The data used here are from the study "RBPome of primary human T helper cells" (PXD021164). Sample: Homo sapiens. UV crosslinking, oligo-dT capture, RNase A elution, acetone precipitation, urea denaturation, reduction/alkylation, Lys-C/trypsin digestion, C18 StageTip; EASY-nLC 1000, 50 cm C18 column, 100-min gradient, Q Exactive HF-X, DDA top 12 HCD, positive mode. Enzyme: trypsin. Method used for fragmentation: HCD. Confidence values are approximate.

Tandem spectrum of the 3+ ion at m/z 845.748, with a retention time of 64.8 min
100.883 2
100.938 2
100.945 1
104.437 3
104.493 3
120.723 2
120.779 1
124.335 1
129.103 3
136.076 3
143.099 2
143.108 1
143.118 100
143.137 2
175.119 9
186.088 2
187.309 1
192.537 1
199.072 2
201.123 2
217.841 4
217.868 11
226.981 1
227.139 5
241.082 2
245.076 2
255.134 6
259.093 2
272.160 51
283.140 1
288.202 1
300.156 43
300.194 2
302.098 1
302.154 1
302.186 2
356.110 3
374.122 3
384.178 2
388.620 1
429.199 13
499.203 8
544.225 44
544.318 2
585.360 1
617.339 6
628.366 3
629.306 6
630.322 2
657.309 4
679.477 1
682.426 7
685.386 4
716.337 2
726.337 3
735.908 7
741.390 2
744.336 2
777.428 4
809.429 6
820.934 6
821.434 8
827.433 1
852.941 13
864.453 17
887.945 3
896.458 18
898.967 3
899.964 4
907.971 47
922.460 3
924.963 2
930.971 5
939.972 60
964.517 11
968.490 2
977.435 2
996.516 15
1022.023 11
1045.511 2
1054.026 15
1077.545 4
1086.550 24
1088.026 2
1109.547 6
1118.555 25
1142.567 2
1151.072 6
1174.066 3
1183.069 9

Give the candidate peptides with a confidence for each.
[Carbamidomethyl]-LEEDISSSM[Oxidation]TNSTAASRPPVTLR
Confidence in the match: 85%

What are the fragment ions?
{"143.12": "a1", "175.12": "y1", "201.12": "IS internal", "241.08": "EE-18 internal", "245.08": "ED internal", "259.09": "EE internal", "272.16": "a2", "288.20": "y2", "300.16": "b2", "356.11": "EED-18 internal", "374.12": "EED internal", "429.20": "b3", "544.23": "b4", "628.37": "y12^2", "657.31": "b5", "682.43": "y6", "685.39": "y13^2", "726.34": "b6-18", "735.91": "y14^2", "744.34": "b6", "777.43": "y15-64^2", "809.43": "y15^2", "852.94": "y16^2", "864.45": "y17-64^2", "887.95": "y17-17^2", "896.46": "y17^2", "907.97": "y18-64^2", "930.97": "y18-18^2", "939.97": "y18^2", "964.52": "y19-64^2", "996.52": "y19^2", "1022.02": "y20-64^2", "1045.51": "y20-17^2", "1054.03": "y20^2", "1086.55": "y21-64^2", "1109.55": "y21-18^2", "1118.56": "y21^2", "1151.07": "y22-64^2", "1174.07": "y22-18^2", "1183.07": "y22^2"}